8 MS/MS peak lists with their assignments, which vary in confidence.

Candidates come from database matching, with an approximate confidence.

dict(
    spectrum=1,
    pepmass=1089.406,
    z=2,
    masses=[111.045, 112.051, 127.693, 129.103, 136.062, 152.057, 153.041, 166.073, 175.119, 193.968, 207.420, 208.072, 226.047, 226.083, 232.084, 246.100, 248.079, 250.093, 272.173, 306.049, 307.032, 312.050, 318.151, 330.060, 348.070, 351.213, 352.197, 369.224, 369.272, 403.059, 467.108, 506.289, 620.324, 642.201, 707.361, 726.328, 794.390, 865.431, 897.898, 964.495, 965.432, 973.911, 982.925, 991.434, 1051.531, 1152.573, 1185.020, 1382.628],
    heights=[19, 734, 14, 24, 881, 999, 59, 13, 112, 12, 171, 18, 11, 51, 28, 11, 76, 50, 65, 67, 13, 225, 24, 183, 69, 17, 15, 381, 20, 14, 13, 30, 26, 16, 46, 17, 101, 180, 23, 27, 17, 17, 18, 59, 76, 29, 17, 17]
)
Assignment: S(ph)TTGSDS(ph)DDTSVASSNHPPR (toss-up, 50%); alternatively ST(ph)TGSDS(ph)DDTSVASSNHPPR (long shot, 20%); alternatively STT(ph)GSDS(ph)DDTSVASSNHPPR (long shot, 15%); alternatively STTGS(ph)DS(ph)DDTSVASSNHPPR (long shot, 10%)
These differ only in where the modification sits.
Protein match: Uncharacterized protein (NCU05723, U9WGC6)
Interpreted peaks (top candidate):
* 369.22 = y3
* 865.43 = y8
* 175.12 = y1
* 794.39 = y7
* 1051.53 = y10
* 272.17 = y2
* 707.36 = y6
* 506.29 = y4
* 1152.57 = y11
* 964.50 = y9
* 620.32 = y5
* 1382.63 = y13
* 351.21 = y3-H2O
* 726.33 = y14-H3PO4 2+
* 352.20 = y3-NH3

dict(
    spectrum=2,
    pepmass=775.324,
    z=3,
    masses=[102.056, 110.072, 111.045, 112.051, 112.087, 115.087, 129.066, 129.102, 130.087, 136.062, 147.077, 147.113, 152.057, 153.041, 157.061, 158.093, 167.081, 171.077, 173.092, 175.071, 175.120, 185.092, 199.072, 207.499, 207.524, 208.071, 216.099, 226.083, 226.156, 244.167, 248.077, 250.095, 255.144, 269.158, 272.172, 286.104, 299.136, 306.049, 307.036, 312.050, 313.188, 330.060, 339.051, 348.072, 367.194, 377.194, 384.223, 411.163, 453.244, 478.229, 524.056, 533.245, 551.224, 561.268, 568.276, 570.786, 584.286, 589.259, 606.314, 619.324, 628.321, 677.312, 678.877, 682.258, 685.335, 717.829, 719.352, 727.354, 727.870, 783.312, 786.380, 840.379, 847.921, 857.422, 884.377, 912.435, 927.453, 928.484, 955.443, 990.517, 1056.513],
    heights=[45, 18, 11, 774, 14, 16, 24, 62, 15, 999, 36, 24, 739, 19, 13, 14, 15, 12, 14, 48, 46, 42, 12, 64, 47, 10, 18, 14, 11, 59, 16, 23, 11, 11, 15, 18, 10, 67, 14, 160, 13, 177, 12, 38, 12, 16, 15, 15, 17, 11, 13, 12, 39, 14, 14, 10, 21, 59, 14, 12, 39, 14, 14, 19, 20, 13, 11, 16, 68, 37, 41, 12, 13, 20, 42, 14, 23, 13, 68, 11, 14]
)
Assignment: SSEERPPTATTNATTMS(ph)AS(ph)PK (likely, 75%); alternatively SSEERPPTATTNATT(ph)MSAS(ph)PK (long shot, 10%)
These differ only in where the modification sits.
Protein match: LPXTG-motif cell wall anchor domain-containing protein (NCU06253, Q7SB60)
Interpreted peaks (top candidate):
* 955.44 = b9
* 129.10 = y1-H2O
* 589.26 = b5
* 244.17 = y2
* 175.07 = b2
* 102.06 = imm E
* 551.22 = y5-H3PO4
* 783.31 = y7-H3PO4
* 147.08 = a2
* 147.11 = y1
* 927.45 = a9
* 682.26 = y6-H3PO4
* 286.10 = b3-H2O
* 411.16 = y3
* 384.22 = y4-H3PO4
* 130.09 = y1-NH3
* 112.09 = imm R-NH3
* 1056.51 = b10
* 561.27 = a5
* 157.06 = b2-H2O
* 313.19 = y3-H3PO4
* 478.23 = b9 2+
* 226.16 = y2-H2O

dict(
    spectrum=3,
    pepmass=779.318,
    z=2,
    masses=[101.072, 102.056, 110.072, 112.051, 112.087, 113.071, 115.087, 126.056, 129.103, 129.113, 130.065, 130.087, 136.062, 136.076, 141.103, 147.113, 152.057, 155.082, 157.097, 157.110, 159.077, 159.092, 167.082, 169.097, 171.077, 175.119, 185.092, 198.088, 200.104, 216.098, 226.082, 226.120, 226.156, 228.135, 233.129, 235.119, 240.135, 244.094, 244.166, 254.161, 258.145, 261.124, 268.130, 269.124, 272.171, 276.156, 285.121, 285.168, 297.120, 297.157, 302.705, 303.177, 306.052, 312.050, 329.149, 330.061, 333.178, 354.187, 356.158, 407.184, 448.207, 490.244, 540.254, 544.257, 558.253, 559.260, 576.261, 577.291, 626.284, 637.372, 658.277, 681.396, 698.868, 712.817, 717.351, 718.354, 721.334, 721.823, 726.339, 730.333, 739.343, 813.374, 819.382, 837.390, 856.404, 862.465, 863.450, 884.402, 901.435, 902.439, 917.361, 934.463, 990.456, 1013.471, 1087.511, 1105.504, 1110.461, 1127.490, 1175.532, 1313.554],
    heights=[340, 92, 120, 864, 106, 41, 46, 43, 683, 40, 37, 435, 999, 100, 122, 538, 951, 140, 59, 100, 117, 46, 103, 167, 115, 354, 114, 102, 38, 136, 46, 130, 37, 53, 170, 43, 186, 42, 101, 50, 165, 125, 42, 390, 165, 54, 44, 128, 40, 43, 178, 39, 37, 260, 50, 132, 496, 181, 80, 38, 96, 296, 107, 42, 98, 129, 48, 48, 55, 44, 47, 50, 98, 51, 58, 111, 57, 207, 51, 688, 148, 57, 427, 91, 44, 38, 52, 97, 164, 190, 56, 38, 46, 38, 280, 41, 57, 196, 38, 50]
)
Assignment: RQS(ph)GEWSAQDGEK (very likely, 90%); alternatively RQSGEWS(ph)AQDGEK (long shot, 10%)
These differ only in where the modification sits.
Calculated monoisotopic mass: 1556.6257 Da; Protein match: ATP phosphoribosyltransferase (his-2, Q7SDF1)
Interpreted peaks (top candidate):
* 730.33 = precursor-H3PO4 2+
* 129.10 = y1-H2O
* 147.11 = y1
* 333.18 = y3
* 130.09 = y1-NH3
* 101.07 = imm Q
* 1127.49 = b10-H3PO4
* 354.19 = b3-H3PO4
* 258.15 = y2-H2O
* 285.17 = b2
* 540.25 = b5-H3PO4
* 112.09 = imm R-NH3
* 558.25 = y5-H2O
* 884.40 = b8-H3PO4
* 448.21 = y4
* 102.06 = imm E
* 813.37 = b7-H3PO4
* 276.16 = y2
* 726.34 = b6-H3PO4
* 1313.55 = b12-H3PO4
* 576.26 = y5
* 159.09 = imm W
* 129.11 = a1
* 407.18 = b7-H3PO4 2+

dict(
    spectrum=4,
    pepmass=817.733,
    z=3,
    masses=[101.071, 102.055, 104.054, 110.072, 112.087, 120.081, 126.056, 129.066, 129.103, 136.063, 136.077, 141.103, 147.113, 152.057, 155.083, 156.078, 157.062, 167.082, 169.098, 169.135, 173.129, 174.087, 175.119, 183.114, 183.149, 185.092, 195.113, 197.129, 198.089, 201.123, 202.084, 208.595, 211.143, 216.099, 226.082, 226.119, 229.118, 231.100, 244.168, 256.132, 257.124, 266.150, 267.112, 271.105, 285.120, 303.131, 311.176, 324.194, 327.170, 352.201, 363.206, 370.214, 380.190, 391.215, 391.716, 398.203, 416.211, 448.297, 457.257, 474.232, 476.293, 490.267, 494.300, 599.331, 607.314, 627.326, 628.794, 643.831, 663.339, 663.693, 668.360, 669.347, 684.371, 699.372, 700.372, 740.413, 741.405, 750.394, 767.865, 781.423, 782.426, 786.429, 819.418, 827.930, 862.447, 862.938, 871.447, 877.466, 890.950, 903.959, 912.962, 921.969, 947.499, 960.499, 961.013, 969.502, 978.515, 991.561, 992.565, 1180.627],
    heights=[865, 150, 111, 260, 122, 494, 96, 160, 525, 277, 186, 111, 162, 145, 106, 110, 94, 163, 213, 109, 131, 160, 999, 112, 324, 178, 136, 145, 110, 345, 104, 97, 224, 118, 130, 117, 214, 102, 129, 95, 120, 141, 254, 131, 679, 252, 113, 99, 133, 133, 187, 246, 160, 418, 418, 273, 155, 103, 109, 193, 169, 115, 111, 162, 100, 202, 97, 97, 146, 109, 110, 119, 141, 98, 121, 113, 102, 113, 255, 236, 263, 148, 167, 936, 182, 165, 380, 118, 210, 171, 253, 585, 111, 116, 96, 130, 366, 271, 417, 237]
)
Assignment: SS(ph)QILTSPSAAMPSARPLSWQR (toss-up, 45%); alternatively S(ph)SQILTSPSAAMPSARPLSWQR (long shot, 30%); alternatively SSQILT(ph)SPSAAMPSARPLSWQR (long shot, 10%); alternatively SSQILTS(ph)PSAAMPSARPLSWQR (long shot, 10%)
These differ only in where the modification sits.
Protein match: DUF4045 domain-containing protein (NCU00219, Q7RXK8)
Interpreted peaks (top candidate):
* 175.12 = y1
* 827.93 = y15 2+
* 101.07 = imm Q
* 285.12 = b3-H3PO4
* 921.97 = y17 2+
* 871.45 = y16 2+
* 978.52 = y18 2+
* 398.20 = b4-H3PO4
* 912.96 = y17-H2O 2+
* 1180.63 = y10-NH3
* 862.45 = y16-H2O 2+
* 819.42 = y15-NH3 2+
* 862.94 = y16-NH3 2+
* 599.33 = y10 2+
* 786.43 = y6
* 327.17 = int PSAA
* 969.50 = y18-H2O 2+
* 112.09 = imm R-NH3
* 700.37 = y12 2+
* 104.05 = imm M
* 699.37 = b7-H3PO4
* 256.13 = int PSA
* 157.06 = b2-H3PO4

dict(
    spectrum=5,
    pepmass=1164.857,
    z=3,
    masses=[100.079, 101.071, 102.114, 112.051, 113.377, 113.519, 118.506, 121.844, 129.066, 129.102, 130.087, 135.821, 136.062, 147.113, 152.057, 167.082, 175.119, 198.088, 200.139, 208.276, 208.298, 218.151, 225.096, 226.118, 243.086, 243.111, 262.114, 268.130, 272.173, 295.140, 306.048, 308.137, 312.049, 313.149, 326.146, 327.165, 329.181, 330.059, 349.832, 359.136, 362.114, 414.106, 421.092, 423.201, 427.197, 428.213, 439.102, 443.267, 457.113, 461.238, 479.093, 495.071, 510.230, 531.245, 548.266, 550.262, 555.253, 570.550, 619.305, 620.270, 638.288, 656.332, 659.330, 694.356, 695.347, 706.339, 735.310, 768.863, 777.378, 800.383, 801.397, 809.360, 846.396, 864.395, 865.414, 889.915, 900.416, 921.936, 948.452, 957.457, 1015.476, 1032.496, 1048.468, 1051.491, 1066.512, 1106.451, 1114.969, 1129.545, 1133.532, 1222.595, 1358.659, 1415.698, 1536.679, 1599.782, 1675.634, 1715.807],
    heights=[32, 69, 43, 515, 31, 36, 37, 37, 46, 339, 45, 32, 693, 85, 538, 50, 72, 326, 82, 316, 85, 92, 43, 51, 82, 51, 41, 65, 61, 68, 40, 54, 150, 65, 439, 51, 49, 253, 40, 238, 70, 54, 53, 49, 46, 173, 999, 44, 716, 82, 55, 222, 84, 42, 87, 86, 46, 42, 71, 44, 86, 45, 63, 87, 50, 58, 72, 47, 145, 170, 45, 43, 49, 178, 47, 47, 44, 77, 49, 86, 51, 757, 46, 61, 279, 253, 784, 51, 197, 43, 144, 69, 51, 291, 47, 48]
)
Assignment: GANT(ph)PSQNGAAADSASVAKDPSGPQTPASASASNEAK (very likely, 85%); alternatively GANTPS(ph)QNGAAADSASVAKDPSGPQTPASASASNEAK (long shot, 10%)
These differ only in where the modification sits.
Calculated monoisotopic mass: 3491.5438 Da; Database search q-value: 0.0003; Protein match: Inclusion body clearance protein iml2 (iml2, Q7SA06)
Interpreted peaks (top candidate):
* 1032.50 = y11
* 326.15 = b4-H3PO4
* 129.10 = y1-H2O
* 1599.78 = y17
* 1133.53 = y12
* 864.40 = y9
* 428.21 = int KDPS
* 800.38 = y17 2+
* 777.38 = y8
* 1358.66 = y14
* 218.15 = y2
* 548.27 = y5
* 957.46 = y20 2+
* 638.29 = b7-H3PO4
* 147.11 = y1
* 510.23 = b6-H3PO4
* 461.24 = y4
* 200.14 = y2-H2O
* 921.94 = y19 2+
* 619.31 = y6
* 1415.70 = y15
* 101.07 = a2
* 295.14 = int PSQ-H2O
* 313.15 = int PSQ
* 706.34 = y7
* 1015.48 = y11-NH3
* 243.11 = b3
* 327.17 = int PQT
* 1129.55 = y24 2+
* 423.20 = b5-H3PO4
* 846.40 = y9-H2O
* 948.45 = y20-H2O 2+
* 329.18 = y3-H2O
* 427.20 = int PSQN
* 129.07 = b2
* 555.25 = int PSQNGA
* 130.09 = y1-NH3
* 225.10 = b3-H2O
* 1222.60 = y26 2+
* 809.36 = b9-H3PO4
* 531.25 = y5-NH3

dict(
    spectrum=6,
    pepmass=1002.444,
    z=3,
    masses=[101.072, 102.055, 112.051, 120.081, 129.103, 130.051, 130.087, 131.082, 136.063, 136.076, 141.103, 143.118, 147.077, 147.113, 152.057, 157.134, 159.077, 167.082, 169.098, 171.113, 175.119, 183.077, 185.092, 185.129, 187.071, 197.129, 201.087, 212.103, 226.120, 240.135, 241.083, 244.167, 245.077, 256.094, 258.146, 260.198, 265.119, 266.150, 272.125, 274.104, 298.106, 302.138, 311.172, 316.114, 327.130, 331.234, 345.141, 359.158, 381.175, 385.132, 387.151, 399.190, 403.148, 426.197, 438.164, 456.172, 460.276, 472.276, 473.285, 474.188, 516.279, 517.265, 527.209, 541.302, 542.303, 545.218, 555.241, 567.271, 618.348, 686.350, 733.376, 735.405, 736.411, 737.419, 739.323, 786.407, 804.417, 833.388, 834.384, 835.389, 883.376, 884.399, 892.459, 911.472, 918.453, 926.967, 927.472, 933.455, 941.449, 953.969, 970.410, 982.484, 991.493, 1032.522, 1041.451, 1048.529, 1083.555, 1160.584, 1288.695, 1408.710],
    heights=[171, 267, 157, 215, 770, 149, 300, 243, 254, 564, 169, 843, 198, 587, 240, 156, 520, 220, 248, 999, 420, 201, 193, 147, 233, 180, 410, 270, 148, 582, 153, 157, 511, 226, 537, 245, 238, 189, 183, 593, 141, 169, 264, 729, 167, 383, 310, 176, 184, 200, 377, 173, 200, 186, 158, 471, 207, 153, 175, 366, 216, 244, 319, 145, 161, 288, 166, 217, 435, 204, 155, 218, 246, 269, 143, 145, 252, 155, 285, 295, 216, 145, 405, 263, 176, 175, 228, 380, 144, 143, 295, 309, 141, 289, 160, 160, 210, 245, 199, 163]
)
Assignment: VASADEAALES(ph)PTES(ph)VKQVEADSAEAIK (toss-up, 60%); alternatively VASADEAALES(ph)PT(ph)ESVKQVEADSAEAIK (long shot, 30%)
These differ only in where the modification sits.
Protein match: Uncharacterized protein (NCU02080, Q7SEY4)
Interpreted peaks (top candidate):
* 171.11 = b2
* 143.12 = a2
* 129.10 = y1-H2O
* 316.11 = int ADE
* 274.10 = int SAD
* 147.11 = y1
* 240.14 = b3-H2O
* 258.15 = b3
* 618.35 = y6
* 892.46 = y17-H3PO4 2+
* 331.23 = y3
* 933.46 = y9
* 387.15 = int ADEA
* 345.14 = int ASAD
* 130.09 = y1-NH3
* 1032.52 = y10
* 102.06 = imm E
* 311.17 = b4-H2O
* 804.42 = y8
* 260.20 = y2
* 1160.58 = y11
* 256.09 = int SAD-H2O
* 460.28 = y4
* 403.15 = int SADE
* 426.20 = b5-H2O
* 272.13 = int EAA
* 359.16 = int SAEA
* 101.07 = imm Q
* 555.24 = b6-H2O
* 733.38 = y7
* 833.39 = y15-H2O 2+
* 786.41 = y8-H2O
* 941.45 = y17 2+
* 298.11 = int ADE-H2O

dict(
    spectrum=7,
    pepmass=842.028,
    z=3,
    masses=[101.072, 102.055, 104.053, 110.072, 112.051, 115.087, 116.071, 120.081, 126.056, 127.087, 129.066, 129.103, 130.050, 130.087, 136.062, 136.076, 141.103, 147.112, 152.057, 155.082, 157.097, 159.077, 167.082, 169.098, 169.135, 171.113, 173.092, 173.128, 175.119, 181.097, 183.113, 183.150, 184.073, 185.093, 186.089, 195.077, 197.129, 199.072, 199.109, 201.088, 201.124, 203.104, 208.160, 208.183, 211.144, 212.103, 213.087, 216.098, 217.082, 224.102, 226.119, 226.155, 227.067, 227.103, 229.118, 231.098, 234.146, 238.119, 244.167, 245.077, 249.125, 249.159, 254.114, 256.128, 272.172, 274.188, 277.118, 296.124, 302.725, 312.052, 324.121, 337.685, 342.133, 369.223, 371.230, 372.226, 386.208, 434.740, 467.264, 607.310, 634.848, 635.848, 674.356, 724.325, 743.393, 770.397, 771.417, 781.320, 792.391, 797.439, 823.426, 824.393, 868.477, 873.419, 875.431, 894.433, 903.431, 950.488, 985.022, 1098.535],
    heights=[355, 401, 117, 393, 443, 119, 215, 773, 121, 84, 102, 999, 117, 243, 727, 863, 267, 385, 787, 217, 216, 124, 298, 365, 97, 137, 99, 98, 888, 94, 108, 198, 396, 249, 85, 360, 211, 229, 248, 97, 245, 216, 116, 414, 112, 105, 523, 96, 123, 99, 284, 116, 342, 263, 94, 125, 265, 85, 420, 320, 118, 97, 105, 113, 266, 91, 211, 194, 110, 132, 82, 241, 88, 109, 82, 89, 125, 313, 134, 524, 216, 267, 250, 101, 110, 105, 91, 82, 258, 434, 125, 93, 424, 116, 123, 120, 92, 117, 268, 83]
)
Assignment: S(ph)PSVNTFSTVS(ph)SGGGMPPPPAAYR (long shot, 15%); alternatively S(ph)PSVNTFSTVSS(ph)GGGMPPPPAAYR (long shot, 10%); alternatively SPS(ph)VNTFSTVS(ph)SGGGMPPPPAAYR (long shot, 10%); alternatively SPSVNT(ph)FSTVS(ph)SGGGMPPPPAAYR (long shot, 5%)
These differ only in where the modification sits.
Interpreted peaks (top candidate):
* 175.12 = y1
* 136.08 = imm Y
* 120.08 = imm F
* 868.48 = y8
* 434.74 = y8 2+
* 167.08 = b2-H3PO4
* 674.36 = y6
* 337.69 = y6 2+
* 386.21 = y7 2+
* 104.05 = imm M
* 254.11 = b3-H3PO4
* 903.43 = b9-H3PO4
* 771.42 = y7

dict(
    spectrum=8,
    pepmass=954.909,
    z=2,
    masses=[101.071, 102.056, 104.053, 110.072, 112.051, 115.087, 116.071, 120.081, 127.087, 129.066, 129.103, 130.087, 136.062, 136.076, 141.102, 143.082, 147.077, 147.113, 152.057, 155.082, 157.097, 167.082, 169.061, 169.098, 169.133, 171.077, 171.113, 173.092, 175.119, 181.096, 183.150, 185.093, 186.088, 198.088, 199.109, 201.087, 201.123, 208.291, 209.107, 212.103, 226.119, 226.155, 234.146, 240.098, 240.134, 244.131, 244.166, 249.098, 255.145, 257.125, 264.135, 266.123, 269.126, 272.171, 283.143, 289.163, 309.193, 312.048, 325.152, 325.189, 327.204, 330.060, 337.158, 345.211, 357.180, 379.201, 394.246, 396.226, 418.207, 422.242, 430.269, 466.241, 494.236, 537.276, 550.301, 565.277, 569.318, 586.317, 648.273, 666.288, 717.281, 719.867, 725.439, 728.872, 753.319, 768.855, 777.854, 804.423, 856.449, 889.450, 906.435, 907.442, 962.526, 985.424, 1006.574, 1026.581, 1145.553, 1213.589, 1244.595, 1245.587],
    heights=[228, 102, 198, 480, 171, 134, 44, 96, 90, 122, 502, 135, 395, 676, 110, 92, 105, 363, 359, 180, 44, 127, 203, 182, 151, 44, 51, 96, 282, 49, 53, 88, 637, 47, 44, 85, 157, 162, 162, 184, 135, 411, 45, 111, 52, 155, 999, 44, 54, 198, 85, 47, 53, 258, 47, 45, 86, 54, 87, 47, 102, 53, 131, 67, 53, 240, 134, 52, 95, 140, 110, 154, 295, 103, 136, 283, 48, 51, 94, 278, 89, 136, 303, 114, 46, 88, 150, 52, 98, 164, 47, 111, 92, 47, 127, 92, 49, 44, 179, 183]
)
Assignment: GQAPGGPIFHNS(ph)PGS(ph)TPK (toss-up, 55%); alternatively GQAPGGPIFHNS(ph)PGST(ph)PK (long shot, 35%)
These differ only in where the modification sits.
Protein match: C2H2-type domain-containing protein (NCU00694, Q7SHW0)
Interpreted peaks (top candidate):
* 244.17 = y2
* 186.09 = b2
* 129.10 = y1-H2O
* 110.07 = imm H
* 226.16 = y2-H2O
* 147.11 = y1
* 565.28 = b7
* 666.29 = y6
* 101.07 = imm Q
* 169.06 = b2-NH3
* 257.13 = b3
* 212.10 = int PGG
* 777.85 = y15-H3PO4 2+
* 422.24 = int PGGPI
* 226.12 = int APG
* 130.09 = y1-NH3
* 240.10 = b3-NH3
* 537.28 = a7
* 327.20 = y3-H2O
* 120.08 = imm F
* 648.27 = y6-H2O
* 345.21 = y3
* 1145.55 = b12-H3PO4
* 283.14 = int APGG
* 325.19 = int GGPI

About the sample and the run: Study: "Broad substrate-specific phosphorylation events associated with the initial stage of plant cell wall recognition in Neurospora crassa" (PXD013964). Organism(s): Neurospora crassa. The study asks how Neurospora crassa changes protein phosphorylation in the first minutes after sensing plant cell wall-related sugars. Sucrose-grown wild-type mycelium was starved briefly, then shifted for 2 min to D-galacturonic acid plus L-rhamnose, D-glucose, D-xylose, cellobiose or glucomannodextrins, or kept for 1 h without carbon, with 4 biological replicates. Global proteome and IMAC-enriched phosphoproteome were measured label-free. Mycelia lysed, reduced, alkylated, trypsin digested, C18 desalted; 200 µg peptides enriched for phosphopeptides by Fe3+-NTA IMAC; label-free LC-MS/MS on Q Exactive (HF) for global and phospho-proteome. The digesting enzyme was trypsin.